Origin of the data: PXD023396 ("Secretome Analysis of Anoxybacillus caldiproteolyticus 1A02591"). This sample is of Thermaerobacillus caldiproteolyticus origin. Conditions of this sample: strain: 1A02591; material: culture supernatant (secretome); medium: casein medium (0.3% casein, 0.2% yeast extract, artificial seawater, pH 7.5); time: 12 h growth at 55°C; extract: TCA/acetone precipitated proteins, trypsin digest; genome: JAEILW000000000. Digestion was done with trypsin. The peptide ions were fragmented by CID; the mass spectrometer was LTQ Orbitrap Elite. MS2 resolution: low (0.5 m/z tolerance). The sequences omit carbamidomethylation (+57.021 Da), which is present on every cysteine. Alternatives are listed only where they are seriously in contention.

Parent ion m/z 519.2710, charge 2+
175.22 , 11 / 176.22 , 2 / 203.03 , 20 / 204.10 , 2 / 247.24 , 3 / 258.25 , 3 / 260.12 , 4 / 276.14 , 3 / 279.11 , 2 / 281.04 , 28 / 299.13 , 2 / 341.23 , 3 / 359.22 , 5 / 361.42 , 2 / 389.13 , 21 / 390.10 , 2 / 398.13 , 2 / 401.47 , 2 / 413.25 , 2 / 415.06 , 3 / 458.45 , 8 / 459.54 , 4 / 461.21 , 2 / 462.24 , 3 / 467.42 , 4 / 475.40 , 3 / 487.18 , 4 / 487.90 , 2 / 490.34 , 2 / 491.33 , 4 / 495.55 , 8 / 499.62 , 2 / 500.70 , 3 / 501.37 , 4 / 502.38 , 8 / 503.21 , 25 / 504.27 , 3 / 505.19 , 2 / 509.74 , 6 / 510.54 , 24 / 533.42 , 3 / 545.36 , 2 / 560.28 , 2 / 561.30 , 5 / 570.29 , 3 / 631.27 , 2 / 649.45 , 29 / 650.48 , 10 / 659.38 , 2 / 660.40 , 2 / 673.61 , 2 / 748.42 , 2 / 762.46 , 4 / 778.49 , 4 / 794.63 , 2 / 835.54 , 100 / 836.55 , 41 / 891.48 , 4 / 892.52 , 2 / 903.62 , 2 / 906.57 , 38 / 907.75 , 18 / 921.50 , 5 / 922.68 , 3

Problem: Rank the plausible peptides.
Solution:
1. MAGEFLIEK 0.99

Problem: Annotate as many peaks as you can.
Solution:
| m/z | ion |
|---|---|
| 835.54 | y7 |
| 836.55 | y7 isotope |
| 906.57 | y8 |
| 649.45 | y5 |
| 510.54 | parent-H2O 2+ |
| 389.13 | b4 |
| 203.03 | b2 |
| 907.75 | y8 isotope |
| 175.22 | a2 |
| 650.48 | y5 isotope |
| 502.38 | y4 |
| 778.49 | y6 |
| 891.48 | b8 |
| 762.46 | b7 |
| 260.12 | b3 |
| 276.14 | y2 |
| 258.25 | y2-H2O |
| 390.10 | b4 isotope |
| 631.27 | b6-H2O |
| 892.52 | b8 isotope |

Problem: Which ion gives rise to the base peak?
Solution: The signal at m/z 835.54 is annotated y7: the last 7 residues (GEFLIEK), charge 1+.

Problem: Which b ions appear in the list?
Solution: b2, b3, b4, b7 and b8.